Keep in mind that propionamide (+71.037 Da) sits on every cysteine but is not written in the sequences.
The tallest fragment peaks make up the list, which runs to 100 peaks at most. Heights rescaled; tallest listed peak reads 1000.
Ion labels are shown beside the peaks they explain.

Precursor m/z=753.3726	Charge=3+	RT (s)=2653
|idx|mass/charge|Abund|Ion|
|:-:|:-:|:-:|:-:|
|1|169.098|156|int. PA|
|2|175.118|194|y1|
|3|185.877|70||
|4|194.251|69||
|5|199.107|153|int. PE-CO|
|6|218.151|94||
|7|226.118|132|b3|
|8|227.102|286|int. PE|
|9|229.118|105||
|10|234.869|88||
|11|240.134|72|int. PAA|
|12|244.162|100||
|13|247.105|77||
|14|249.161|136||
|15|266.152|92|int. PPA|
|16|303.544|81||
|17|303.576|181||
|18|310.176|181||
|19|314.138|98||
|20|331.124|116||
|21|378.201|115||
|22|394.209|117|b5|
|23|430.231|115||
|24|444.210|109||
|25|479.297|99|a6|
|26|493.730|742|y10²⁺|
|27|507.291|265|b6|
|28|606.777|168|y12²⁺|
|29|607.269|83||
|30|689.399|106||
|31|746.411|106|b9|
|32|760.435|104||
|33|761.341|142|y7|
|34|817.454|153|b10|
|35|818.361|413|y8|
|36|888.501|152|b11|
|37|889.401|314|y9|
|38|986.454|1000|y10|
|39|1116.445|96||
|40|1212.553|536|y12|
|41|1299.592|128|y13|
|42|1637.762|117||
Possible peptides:
* AGPPALPAAAAASPEPAGGAEAEER - almost certain
Mass error: -0.7 ppm | Cleavages seen: 13 of 24 | Protein match: KIAA0930 (KIAA0930, A0AAA9STC6) | Species: Bos taurus | Precursor neutral mass: 2257.096 Da | Order not shown by the fragments: A1-P3, P4-A5, P7-A9, P14-E15, G19-E24

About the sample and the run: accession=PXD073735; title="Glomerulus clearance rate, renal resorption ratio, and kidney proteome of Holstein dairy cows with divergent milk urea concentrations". Organism of origin: Bos taurus. Enzyme used for proteolysis: trypsin. Instrument: Q Exactive HF.